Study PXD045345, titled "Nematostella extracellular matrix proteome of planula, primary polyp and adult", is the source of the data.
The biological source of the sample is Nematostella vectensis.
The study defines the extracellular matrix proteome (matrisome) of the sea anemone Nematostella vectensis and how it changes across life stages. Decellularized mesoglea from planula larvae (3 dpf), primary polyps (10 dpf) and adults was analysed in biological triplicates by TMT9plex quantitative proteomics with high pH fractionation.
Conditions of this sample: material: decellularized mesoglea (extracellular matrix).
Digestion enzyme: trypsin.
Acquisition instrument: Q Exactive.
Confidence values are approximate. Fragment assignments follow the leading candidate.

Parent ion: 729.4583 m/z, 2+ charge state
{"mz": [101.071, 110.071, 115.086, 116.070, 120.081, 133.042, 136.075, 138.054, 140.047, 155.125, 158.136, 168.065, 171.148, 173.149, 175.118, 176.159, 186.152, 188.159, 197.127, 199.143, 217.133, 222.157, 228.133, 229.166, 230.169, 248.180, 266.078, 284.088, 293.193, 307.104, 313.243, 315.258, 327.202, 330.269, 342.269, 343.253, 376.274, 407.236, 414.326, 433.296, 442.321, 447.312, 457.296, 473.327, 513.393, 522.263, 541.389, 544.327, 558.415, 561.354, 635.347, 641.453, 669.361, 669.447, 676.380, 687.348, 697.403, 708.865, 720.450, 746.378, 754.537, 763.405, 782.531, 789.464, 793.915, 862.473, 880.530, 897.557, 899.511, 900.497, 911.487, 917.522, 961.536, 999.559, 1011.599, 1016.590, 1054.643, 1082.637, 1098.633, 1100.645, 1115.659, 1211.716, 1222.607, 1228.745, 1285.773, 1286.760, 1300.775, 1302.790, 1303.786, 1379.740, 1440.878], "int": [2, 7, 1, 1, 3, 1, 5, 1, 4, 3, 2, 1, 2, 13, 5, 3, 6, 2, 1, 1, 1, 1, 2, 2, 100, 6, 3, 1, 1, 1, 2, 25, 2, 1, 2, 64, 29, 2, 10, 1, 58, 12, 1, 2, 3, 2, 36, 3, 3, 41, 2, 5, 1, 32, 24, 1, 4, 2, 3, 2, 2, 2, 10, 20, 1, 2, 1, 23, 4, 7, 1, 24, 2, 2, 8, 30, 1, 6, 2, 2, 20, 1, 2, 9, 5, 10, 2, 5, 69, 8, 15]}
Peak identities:
230.169  whole tag
343.253  b1
442.321  b2
561.354  y3
541.389  b3
669.447  b4
1016.590  y7
376.274  y1
315.258  a1
676.380  y4
917.522  y6
897.557  b6
789.464  y5
1115.659  y8
447.312  y2
782.531  b5
414.326  a2
1011.599  b7
900.497  y6-17
1082.637  b8
641.453  a4
899.511  y6-18
513.393  a3
720.450  precursor-18(2+)
544.327  y3-17
754.537  a5
327.202  VVQ internal
228.133  VQ internal
1098.633  y8-17
101.071  immonium Q
999.559  y7-17
171.148  VV-28 internal
1054.643  a8
199.143  VV internal
880.530  b6-17
Plausible peptides:
- [TMT6plex]-LVVQIDNAK[TMT6plex] (0.99)
Molecular formula: C60[13C]8H118N14[15N]2O18 | Calculated mass: 1456.9019 Da | Mass error: +0.1 ppm | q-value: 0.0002 | Residues whose order the peaks leave open: none